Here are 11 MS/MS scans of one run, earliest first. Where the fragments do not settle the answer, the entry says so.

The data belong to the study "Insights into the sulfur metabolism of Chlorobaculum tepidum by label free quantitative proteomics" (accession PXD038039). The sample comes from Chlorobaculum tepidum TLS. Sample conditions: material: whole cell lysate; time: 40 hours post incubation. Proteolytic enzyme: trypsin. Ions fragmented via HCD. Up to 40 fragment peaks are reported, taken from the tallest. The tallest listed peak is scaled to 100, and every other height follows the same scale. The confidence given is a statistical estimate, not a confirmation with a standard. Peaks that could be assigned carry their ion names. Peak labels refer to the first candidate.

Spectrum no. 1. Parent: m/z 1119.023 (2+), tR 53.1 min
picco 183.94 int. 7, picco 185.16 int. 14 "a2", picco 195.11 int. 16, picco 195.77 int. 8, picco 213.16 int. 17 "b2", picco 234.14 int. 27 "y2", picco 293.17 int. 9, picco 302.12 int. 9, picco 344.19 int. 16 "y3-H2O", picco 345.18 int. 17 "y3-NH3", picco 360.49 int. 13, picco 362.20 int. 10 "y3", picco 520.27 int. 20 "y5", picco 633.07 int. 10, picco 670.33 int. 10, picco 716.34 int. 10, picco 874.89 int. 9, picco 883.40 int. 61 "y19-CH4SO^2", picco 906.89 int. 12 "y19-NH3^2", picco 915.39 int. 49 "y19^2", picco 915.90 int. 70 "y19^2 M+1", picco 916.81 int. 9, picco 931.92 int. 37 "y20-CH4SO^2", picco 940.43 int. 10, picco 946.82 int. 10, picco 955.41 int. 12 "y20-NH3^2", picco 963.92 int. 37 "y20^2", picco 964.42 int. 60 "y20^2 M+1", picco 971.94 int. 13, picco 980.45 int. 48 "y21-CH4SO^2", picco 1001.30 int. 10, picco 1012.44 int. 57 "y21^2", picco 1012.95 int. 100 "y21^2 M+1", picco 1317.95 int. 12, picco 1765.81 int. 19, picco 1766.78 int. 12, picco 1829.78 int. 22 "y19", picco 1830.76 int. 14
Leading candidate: VLPPPPSSSM[Oxidation]SSNSSGSTSAQSK at M+1 0.90
Source protein: Outer membrane lipoprotein BamD-like domain-containing protein (CT0640, Q8KEP6)
Location: 112-134
Species: Chlorobaculum tepidum
Precursor neutral mass: 2236.031 Da (M+1 peak)

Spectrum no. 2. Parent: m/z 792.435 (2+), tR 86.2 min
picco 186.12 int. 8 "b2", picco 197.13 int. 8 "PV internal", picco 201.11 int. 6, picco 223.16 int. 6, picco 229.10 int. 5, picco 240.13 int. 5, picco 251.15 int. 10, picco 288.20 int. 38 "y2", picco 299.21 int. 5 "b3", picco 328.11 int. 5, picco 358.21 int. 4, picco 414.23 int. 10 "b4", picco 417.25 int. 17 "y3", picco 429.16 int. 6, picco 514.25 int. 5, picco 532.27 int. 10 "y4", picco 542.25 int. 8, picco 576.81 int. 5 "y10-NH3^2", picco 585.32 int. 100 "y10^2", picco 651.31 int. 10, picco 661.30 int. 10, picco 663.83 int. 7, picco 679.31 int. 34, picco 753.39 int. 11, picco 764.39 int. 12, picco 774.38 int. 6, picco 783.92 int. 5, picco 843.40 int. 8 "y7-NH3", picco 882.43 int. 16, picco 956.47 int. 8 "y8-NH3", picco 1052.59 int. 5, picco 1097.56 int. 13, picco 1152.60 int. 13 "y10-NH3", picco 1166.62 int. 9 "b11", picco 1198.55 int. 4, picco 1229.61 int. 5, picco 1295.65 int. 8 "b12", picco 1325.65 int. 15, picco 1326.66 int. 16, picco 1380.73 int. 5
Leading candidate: GKLDPVIGRDDEIR at M+1 0.90
Source protein: Probable chaperone protein ClpB 2 (clpB2, Q8KA87)
Location: 178-191
Species: Chlorobaculum tepidum
Precursor neutral mass: 1582.855 Da (M+1 peak)

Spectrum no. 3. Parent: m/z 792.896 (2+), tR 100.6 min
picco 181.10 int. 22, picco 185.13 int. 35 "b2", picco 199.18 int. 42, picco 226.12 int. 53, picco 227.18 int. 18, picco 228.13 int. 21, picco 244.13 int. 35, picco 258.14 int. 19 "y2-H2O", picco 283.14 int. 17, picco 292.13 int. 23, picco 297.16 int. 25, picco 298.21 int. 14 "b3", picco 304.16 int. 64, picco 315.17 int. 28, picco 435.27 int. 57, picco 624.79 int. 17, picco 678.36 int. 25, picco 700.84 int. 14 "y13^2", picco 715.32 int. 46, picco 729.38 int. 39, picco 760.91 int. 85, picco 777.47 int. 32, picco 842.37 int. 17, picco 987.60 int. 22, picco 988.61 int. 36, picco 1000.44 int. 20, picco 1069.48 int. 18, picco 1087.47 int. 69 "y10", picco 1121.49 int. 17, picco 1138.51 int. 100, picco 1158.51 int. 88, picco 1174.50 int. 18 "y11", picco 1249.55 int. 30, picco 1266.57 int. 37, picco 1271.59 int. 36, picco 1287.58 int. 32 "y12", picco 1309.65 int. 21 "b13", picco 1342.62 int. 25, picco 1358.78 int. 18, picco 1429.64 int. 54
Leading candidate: AIILSGGPNSVYDEK with a sodium ion in place of a proton (+21.982 Da) (unlocalised) 0.40
Precursor neutral mass: 1583.777 Da

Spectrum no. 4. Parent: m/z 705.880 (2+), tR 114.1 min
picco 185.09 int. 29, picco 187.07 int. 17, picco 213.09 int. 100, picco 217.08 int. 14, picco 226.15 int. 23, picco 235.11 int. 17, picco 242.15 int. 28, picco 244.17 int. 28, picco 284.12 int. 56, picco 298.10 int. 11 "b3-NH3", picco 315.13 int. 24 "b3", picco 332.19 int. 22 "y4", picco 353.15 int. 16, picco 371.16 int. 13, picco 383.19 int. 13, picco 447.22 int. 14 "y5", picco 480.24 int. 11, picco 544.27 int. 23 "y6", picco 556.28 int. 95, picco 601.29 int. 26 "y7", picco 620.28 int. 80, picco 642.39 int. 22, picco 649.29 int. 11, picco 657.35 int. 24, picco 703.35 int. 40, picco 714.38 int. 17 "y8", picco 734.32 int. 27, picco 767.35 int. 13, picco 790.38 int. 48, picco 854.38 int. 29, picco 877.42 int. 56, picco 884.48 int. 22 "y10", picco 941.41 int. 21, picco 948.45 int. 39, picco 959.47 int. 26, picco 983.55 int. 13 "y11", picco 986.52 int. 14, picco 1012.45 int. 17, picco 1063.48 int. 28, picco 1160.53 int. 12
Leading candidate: QGEIVGLLGPN[Deamidated]GAGK 0.90
Source protein: ABC transporter, ATP-binding protein (CT1901, Q8KB88)
Location: 32-46
Species: Chlorobaculum tepidum
Precursor neutral mass: 1409.745 Da

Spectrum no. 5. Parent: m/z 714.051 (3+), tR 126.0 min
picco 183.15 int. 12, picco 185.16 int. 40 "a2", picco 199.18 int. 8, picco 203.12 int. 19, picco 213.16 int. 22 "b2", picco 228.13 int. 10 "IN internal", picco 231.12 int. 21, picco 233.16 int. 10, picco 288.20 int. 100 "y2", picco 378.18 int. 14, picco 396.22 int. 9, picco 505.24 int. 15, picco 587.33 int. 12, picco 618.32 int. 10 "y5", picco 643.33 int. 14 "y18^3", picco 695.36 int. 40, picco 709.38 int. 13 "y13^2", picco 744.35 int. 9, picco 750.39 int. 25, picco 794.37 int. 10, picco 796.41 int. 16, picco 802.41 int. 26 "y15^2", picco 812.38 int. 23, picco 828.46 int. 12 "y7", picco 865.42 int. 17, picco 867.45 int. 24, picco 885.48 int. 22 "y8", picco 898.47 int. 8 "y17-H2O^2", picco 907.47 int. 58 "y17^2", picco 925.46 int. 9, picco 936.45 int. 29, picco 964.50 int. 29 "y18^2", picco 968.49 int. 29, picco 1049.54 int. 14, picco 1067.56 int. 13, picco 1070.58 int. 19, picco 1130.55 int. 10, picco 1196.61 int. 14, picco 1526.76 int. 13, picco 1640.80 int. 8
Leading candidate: VINPLGEPIDGKGPINTDIR with a sodium ion in place of a proton (+21.982 Da); the site is not settled 0.40
Precursor neutral mass: 2139.131 Da

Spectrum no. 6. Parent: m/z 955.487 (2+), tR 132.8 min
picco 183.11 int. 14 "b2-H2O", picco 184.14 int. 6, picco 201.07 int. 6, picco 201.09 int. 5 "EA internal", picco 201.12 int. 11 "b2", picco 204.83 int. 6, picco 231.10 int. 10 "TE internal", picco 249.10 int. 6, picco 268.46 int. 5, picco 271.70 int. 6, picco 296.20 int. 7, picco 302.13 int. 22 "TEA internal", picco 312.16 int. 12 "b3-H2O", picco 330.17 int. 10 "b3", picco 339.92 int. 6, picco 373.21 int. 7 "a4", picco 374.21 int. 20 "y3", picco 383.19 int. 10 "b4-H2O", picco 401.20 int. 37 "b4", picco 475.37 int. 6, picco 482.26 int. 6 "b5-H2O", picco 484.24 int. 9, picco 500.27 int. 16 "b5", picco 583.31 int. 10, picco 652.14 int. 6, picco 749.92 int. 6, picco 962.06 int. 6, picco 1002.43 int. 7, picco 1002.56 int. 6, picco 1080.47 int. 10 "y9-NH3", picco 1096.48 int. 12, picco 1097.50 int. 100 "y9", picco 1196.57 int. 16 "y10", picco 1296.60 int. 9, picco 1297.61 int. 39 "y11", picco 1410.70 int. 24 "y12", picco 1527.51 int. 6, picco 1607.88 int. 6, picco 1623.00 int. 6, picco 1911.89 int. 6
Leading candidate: VTEAVITVP[Oxidation]AYFNDAQR 0.70
Precursor neutral mass: 1908.959 Da

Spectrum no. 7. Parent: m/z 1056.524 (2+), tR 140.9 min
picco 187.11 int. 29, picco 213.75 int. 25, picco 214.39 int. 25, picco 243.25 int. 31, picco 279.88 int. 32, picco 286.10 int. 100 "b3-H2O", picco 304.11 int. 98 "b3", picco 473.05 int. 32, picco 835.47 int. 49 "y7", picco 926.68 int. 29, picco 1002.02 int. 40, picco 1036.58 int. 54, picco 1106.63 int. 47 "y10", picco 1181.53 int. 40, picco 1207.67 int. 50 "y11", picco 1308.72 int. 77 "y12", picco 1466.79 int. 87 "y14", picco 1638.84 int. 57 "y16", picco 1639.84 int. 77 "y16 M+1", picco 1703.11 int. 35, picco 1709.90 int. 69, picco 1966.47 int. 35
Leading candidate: TSDVAGDGTTTATVLAQ[Deamidated]AIYR 0.80
Precursor neutral mass: 2111.033 Da

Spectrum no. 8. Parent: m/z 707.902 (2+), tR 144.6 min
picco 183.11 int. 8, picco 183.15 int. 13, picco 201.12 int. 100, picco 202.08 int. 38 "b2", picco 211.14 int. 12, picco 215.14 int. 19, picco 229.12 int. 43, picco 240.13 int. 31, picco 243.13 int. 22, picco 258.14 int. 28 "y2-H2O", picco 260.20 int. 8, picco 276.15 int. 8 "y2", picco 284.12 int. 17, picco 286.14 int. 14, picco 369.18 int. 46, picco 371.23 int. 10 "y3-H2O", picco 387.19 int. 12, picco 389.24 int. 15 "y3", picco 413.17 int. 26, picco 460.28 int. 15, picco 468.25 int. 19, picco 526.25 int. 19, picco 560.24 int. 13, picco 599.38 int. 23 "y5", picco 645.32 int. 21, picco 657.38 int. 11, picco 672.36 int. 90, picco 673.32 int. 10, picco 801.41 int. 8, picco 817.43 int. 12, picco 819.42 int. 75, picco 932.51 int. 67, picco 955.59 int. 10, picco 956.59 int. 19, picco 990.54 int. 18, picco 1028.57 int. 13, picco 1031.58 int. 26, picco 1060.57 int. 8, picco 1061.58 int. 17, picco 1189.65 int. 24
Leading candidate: SNMKELLPILEK 0.55
Precursor neutral mass: 1413.789 Da

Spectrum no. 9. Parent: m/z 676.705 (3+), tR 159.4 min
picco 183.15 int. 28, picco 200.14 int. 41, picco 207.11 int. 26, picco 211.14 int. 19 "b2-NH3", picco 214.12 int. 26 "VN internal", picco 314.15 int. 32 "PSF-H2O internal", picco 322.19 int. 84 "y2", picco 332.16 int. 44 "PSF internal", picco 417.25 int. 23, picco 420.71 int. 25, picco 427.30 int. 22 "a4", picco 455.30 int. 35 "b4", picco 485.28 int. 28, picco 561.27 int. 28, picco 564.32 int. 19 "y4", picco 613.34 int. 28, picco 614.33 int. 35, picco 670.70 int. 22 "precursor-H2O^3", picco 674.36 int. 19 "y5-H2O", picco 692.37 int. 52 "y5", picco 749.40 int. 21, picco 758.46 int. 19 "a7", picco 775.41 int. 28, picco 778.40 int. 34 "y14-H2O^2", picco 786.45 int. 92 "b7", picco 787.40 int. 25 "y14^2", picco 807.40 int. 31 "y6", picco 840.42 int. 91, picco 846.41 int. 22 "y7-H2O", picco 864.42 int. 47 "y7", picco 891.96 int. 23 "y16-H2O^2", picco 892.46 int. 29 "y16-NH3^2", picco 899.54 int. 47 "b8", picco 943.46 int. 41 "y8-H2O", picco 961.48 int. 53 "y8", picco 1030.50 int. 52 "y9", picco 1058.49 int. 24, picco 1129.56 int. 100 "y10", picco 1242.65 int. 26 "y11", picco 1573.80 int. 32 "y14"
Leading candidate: KVNIPSFLVS[Dehydrated]PGDQIEFR 0.85
Source protein: Small ribosomal subunit protein uS4 (rpsD, P59129)
Location: 126-143
Species: Chlorobaculum tepidum
Precursor neutral mass: 2027.093 Da

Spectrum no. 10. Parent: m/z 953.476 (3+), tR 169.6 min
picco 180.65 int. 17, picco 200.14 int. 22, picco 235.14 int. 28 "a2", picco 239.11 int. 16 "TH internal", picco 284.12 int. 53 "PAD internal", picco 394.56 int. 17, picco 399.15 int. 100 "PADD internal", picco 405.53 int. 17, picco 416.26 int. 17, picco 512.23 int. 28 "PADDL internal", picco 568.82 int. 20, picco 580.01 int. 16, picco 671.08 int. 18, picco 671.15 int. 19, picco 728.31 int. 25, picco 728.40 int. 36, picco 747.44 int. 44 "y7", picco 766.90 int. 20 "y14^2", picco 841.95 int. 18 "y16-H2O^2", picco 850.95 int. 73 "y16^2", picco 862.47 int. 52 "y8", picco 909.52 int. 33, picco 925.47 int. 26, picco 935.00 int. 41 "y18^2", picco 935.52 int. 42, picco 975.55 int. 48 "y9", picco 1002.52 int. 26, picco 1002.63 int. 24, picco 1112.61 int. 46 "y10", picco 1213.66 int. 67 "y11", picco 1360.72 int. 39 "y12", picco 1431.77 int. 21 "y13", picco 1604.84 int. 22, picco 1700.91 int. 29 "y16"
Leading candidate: YVPADDLTDPAPATAFTHLDATTVLSR 0.90
Source protein: ATP synthase subunit beta 2 (atpD2, Q8KAC9)
Location: 300-326
Species: Chlorobaculum tepidum
Precursor neutral mass: 2857.406 Da

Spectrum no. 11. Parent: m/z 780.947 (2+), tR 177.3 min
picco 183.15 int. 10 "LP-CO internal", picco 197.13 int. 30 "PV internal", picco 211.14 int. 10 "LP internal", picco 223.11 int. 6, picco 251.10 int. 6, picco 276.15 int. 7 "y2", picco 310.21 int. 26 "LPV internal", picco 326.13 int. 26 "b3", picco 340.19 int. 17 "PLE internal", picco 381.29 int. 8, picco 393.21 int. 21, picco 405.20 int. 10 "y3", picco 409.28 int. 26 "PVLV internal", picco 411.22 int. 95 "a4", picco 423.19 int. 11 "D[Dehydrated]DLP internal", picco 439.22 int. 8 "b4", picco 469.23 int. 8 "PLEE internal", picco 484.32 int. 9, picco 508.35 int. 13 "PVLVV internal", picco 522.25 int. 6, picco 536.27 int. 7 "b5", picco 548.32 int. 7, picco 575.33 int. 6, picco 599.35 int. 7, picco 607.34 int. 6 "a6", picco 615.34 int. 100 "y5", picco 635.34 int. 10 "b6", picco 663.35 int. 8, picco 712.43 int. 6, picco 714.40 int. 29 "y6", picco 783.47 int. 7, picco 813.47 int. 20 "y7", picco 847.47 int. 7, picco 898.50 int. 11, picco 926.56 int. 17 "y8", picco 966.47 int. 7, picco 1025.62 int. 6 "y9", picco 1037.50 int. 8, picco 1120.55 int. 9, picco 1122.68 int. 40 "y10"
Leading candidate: ID[Dehydrated]DLPVLVVPLEEK 0.45; IDD[Dehydrated]LPVLVVPLEEK 0.45
Source protein: Gamma-glutamyl phosphate reductase (proA, Q8KCE9)
Location: 267-280
Species: Chlorobaculum tepidum
Precursor neutral mass: 1559.879 Da